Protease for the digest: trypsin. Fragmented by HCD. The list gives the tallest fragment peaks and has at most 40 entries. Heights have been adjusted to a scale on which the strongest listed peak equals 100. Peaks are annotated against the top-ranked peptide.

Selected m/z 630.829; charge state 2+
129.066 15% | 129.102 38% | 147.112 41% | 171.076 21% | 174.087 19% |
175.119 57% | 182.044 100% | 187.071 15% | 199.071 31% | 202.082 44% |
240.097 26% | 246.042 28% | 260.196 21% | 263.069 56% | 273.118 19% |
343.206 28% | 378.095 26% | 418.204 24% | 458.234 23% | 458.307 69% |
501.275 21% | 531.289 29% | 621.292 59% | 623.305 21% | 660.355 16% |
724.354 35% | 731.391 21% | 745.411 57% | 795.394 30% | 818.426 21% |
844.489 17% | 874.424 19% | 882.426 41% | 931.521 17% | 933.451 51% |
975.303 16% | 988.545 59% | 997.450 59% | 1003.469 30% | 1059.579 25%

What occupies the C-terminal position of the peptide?
Lysine, i.e. K.

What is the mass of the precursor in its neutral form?
Take the m/z, subtract 1.00728, multiply what remains by 2, and you get 1259.643 Da.

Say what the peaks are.
147.112 [y1 +K], 260.196 [y2 +L], 745.411 [y7], 844.489 [y8 +V], 931.521 [y9 +S], 988.545 [y10 +G], 1059.579 [y11 +A], 202.082 [b2 +NS], 273.118 [b3 +A], 129.102 [y1-H2O], 174.087 [a2]

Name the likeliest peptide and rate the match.
#1 NSAGSVNSNAVLK, very strong